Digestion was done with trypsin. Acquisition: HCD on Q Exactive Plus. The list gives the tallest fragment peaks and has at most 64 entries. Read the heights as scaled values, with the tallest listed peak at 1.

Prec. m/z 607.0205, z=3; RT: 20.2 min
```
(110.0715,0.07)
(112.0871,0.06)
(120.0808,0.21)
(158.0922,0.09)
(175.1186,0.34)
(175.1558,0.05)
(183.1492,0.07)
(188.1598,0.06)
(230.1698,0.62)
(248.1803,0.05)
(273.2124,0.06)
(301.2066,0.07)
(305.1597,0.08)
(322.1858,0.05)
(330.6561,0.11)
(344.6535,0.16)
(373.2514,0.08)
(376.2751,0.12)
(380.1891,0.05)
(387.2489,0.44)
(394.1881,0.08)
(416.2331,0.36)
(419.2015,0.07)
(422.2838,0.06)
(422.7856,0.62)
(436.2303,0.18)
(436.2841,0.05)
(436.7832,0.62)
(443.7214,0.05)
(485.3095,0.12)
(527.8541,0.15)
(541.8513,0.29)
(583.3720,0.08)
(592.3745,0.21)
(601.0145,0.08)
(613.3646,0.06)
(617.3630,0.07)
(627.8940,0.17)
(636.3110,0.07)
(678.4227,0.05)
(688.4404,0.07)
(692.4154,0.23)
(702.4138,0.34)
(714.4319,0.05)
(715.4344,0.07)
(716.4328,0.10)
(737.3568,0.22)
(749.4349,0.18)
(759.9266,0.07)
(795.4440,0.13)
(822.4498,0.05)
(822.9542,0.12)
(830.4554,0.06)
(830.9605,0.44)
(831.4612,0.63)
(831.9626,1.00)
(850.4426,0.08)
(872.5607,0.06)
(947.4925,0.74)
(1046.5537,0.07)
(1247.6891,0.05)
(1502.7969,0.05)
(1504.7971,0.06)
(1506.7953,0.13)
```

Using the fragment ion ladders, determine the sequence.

The neutral mass is 1818.040 Da for the 3+ precursor at m/z 607.0205.

Take water plus a proton (19.018) as the start and read the y series from the C-terminus:
y1 175.1186: +156.1008 = R
y2 322.1858: +147.0672 = F
y3 436.2303: +114.0445 = N
y5 636.3110: +200.0807 = a gap that fits A + E (order open)
y6 737.3568: +101.0458 = T
y7 850.4426: +113.0858 = L/I
y8 947.4925: +97.0499 = P
y9 1046.5537: +99.0612 = V
Step from the last y ion to MH+: 772.49 = a gap that fits K(+229.16) + W, after taking off the terminal +229.16 (order open)

b-ion series, N-terminus onward, starting at 1.007 (a proton):
b1 301.2066: +300.1993 = A with the terminal +229.16
b2 416.2331: +115.0265 = D
b4 872.5607: +456.3276 = a gap that fits K(+229.16) + V (order open)

Joining the ladders at b 416.2331 and y 1046.5537: 357.27 = K(+229.16)

These steps get as far as (tmt)-ADK(tmt)VPLT(200.0807 Da)NFR, leaving the gaps open. Any L could be I.

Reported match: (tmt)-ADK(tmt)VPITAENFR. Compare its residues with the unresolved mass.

AE weighs 200.080, for the gap of 200.0807.
Whole peptide: calculated 1818.041 Da, measured 1818.040.

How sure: very high, 99%
Fragment assignments: 175.1186: y1; 322.1858: y2; 436.2303: y3; 636.3110: y5; 737.3568: y6; 850.4426: y7; 947.4925: y8; 1046.5537: y9; 702.4138: y10++; 759.9266: y11++; 301.2066: b1; 416.2331: b2; 387.2489: b3++; 872.5607: b4; 436.7832: b4++; 485.3095: b5++; 541.8513: b6++; 592.3745: b7++; 627.8940: b8++; 692.4154: b9++; 749.4349: b10++; 158.0922: y1-NH3; 305.1597: y2-NH3; 419.2015: y3-NH3; 583.3720: b7-H2O++; 273.2124: a1; 601.0145: parent-H2O+++; 112.0871: imm R-NH3; 120.0808: imm F; 230.1698: tag ion